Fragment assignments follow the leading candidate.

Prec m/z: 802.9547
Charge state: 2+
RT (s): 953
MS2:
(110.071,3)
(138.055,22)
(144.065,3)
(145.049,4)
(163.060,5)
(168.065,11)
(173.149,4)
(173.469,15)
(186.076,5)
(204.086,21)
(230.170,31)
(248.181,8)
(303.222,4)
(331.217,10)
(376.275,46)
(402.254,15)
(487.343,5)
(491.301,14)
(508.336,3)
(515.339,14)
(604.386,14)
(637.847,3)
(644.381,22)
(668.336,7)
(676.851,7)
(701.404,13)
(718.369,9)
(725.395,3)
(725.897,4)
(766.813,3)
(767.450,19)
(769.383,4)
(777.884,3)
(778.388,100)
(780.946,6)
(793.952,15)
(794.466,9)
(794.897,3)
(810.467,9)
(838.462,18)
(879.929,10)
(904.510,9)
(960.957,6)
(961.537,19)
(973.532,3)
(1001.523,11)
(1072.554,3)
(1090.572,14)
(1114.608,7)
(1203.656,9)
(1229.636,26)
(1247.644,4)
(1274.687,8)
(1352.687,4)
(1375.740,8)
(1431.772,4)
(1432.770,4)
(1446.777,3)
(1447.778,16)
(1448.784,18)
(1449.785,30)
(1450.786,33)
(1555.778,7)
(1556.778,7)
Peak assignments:
- y1, 376.28
- y2, 491.30
- y3, 604.39
- y4, 767.45
- y5, 904.51
- y6, 961.54
- y7, 1090.57
- y8, 1203.66
- y9, 1274.69
- y9^2, 637.85
- b1, 331.22
- b2, 402.25
- b3, 515.34
- b4, 644.38
- b5, 701.40
- b6, 838.46
- b7, 1001.52
- b8, 1114.61
- b9, 1229.64
- y7-H2O, 1072.55
- a1, 303.22
- a3, 487.34
- a6, 810.47
- a7, 973.53
- precursor-H2O^2, 793.95
- Imm-H, 110.07
- tag ion, 230.17
Sequence: [TMT6plex]-TAIEGHYIDK[TMT6plex] - secure, 99%
Mods: a TMT 6/10/11-plex tag on the N-terminus and a TMT 6/10/11-plex tag on K10; Monoisotopic mass: 1603.8976 Da; Precursor mass error: -1.7 ppm; Share of listed intensity explained: 47%; Backbone bonds with an ion: 9 of 9; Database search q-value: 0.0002; Source protein: 40S ribosomal protein S11-like protein (CTHT_0060290, G0SF00); Protein positions: 52-61; Measured neutral mass: 1603.895 Da; Order not fixed by the main ion series: none

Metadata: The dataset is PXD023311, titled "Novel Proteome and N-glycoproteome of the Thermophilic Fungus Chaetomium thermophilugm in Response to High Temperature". Sample organism: Thermochaetoides thermophila. Mycelium ground in liquid nitrogen, phenol extraction, trypsin digestion, TMT-10plex labelling, high-pH reversed-phase fractionation; HILIC glycopeptide enrichment with PNGase F deglycosylation; nanoLC-MS/MS data-dependent acquisition on Orbitrap. Conditions of this sample: strain: CGMCC 3.17990; material: mycelium; medium: CCM medium; time: 3 days growth; temperature: 30, 50 and 55 °C mixed in one TMT set; fraction: 15. Cleavage enzyme: trypsin. These are HCD spectra acquired on Q Exactive Plus.